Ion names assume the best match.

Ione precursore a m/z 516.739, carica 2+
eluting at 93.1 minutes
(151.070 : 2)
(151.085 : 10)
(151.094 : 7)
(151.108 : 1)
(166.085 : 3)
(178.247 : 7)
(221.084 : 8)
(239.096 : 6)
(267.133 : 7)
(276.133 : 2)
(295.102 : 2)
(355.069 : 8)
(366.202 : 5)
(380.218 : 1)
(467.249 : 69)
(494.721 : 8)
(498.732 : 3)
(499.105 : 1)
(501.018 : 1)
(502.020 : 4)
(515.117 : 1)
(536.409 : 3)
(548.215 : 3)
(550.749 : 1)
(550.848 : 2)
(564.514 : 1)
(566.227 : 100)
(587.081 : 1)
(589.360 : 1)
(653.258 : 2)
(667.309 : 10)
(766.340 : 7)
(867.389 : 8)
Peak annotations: 566.227 b5, 467.249 y4, 867.389 b8, 267.133 y2, 766.340 b7, 548.215 b5-H2O, 166.085 y1, 653.258 b6, 380.218 y3
Match: TEMGFSITF
ID confidence: secure
Mods: none | Chemical formula: C47H69N9O15S | Monoisotopic mass: 1031.4634 Da | Share of listed intensity explained: 68% | Bond coverage: 4 of 8 | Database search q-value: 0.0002 | Protein: Microtubule-actin cross-linking factor 1, isoforms 1/2/3/4/5 (MACF1, Q9UPN3) | Location: 3036-3044 | Protein's organism: Homo sapiens

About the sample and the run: The sample material stems from Homo sapiens. Sample conditions: material: CD34-enriched hematopoietic progenitor cells from mobilized blood; clinical group: benign (no hematological malignancy); extract: HLA class I peptides (W6/32 immunoaffinity); method: nano-LC-MS/MS, Orbitrap Fusion Lumos, CID, positive. Protease: none. The data were collected using CID fragmentation.